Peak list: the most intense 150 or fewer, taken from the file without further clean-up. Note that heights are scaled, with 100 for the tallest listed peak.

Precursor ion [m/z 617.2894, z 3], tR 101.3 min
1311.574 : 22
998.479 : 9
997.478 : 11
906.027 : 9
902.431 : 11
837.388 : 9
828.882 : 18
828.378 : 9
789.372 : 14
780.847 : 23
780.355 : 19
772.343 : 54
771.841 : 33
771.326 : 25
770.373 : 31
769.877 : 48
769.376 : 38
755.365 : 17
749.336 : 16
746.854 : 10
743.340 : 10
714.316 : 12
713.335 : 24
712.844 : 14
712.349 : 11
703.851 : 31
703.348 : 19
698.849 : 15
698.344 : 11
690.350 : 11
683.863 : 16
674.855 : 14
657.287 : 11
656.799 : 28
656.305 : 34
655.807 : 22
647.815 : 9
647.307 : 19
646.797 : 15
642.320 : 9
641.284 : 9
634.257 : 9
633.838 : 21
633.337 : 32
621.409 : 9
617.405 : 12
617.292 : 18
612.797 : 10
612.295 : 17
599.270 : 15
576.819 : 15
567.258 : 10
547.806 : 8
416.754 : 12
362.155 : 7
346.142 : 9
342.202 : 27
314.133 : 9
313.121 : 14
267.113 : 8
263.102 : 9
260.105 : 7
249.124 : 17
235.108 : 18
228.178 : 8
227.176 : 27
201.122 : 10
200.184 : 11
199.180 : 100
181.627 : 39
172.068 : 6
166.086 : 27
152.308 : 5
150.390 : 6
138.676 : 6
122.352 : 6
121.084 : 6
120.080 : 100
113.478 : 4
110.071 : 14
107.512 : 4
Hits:
#1 ILDFFSHHPESLNM(ox)F (99%)
Modified residues: oxidation on M14; Precursor mass error: -2.2 ppm; Matched intensity: 48%; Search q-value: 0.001
Interpreted peaks: 166.086 -> y1, 313.121 -> y2, 227.176 -> b2, 342.202 -> b3, 997.478 -> b8, 612.295 -> b10^2, 655.807 -> b11^2, 712.349 -> b12^2, 769.376 -> b13^2, 249.124 -> y2-CH4SO, 789.372 -> y7-CH4SO, 646.797 -> b11-H2O^2, 703.348 -> b12-H2O^2, 199.180 -> a2, 617.292 -> precursor^3, 314.133 -> internal PES, 362.155 -> internal SHH, 110.071 -> imm. H, 120.080 -> imm. F, 121.084 -> imm. F M+1, 200.184 -> a2 M+1, 228.178 -> b2 M+1, 612.797 -> b10^2 M+1, 656.305 -> b11^2 M+1, 703.851 -> b12-H2O^2 M+1, 712.844 -> b12^2 M+1, 769.877 -> b13^2 M+1, 770.373 -> b13^2 M+2, 998.479 -> b8 M+1

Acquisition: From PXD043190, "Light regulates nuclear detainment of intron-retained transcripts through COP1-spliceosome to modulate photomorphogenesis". The sample material stems from Arabidopsis thaliana. The digest was prepared with trypsin. MS/MS on Orbitrap Fusion, fragmentation by HCD.